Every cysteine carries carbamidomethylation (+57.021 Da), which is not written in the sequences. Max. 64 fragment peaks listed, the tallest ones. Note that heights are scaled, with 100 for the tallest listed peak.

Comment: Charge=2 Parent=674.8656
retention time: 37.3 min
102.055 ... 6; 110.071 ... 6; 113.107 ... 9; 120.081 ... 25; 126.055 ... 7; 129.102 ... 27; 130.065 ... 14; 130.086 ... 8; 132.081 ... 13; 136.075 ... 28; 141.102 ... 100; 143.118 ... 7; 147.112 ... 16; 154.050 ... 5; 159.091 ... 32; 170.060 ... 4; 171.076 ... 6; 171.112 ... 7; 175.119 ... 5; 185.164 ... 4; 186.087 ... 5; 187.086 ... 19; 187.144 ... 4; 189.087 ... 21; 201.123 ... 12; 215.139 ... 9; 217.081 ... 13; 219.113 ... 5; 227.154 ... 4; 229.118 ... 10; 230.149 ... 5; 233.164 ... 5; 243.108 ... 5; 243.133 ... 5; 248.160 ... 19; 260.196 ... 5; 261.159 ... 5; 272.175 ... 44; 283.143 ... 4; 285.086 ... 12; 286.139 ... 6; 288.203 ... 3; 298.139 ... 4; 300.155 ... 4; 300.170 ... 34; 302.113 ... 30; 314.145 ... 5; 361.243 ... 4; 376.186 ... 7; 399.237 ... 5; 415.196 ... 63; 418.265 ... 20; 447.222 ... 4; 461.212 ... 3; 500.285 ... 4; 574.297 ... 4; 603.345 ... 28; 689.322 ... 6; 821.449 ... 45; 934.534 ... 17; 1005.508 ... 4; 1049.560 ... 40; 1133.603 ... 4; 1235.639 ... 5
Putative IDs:
1. IWDIFAGQGITK: high
Theoretical neutral mass: 1347.7187 Da | Precursor error: -1.5 ppm | Bonds covered: 9 of 11 | Protein: Phosphopentomutase (drm, U4Q9C7) | Protein's organism: Tepidanaerobacter acetatoxydans | Measured neutral mass: 1347.717 Da | Residues the ladder does not order: F5-A6, G7-Q8
Peak labels: [(147.112, "y1"), (248.160, "y2"), (361.243, "y3"), (418.265, "y4"), (603.345, "y6"), (821.449, "y8"), (934.534, "y9"), (1049.560, "y10"), (1235.639, "y11"), (300.170, "b2"), (415.196, "b3"), (129.102, "y1-H2O"), (130.086, "y1-NH3"), (230.149, "y2-H2O"), (272.175, "a2"), (143.118, "internal-GI-CO"), (171.112, "internal-GI"), (186.087, "internal-GQ"), (187.144, "internal-IT-CO"), (201.123, "internal-DI-CO"), (215.139, "internal-IT"), (219.113, "internal-FA"), (229.118, "internal-DI"), (233.164, "internal-IF-CO"), (243.108, "internal-GQG"), (261.159, "internal-IF"), (302.113, "internal-WD"), (314.145, "internal-AGQG"), (376.186, "internal-DIF"), (447.222, "internal-DIFA"), (120.081, "imm F"), (159.091, "imm W")]

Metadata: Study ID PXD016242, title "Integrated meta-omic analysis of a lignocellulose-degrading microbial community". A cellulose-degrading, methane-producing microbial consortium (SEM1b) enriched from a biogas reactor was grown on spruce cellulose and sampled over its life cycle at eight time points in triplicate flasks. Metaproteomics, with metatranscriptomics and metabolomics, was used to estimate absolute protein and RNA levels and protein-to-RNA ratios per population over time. The proteins underwent trypsin digestion. Instrument: Q Exactive (fragmentation by HCD).